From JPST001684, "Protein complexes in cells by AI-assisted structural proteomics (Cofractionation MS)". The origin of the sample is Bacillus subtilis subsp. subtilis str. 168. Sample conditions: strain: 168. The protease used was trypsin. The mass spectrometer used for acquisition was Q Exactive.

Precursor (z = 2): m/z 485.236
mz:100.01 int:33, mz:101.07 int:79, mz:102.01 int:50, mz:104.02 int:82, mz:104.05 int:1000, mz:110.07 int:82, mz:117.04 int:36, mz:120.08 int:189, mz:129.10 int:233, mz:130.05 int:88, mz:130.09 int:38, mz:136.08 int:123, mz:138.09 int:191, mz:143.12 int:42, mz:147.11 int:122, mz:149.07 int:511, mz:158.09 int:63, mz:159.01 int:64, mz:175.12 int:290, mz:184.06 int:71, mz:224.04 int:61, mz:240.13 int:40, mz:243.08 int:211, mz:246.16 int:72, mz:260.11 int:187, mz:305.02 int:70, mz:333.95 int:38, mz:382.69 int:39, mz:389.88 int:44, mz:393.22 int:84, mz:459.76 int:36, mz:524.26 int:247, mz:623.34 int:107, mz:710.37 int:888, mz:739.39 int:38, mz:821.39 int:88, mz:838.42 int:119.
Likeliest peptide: MQSVMFAR (confidence 99%)
PTMs: none
Formula: C41H68N12O11S2
Matched intensity: 63%
Bond coverage: 7 of 7
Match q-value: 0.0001
Measured neutral mass: 968.457 Da
Fragment assignments:
- 101.07: imm. Q
- 104.05: imm. M
- 120.08: imm. F
- 158.09: y1-NH3
- 175.12: y1
- 243.08: b2-NH3
- 246.16: y2
- 260.11: b2
- 393.22: y3
- 524.26: y4
- 623.34: y5
- 710.37: y6
- 821.39: y7-NH3
- 838.42: y7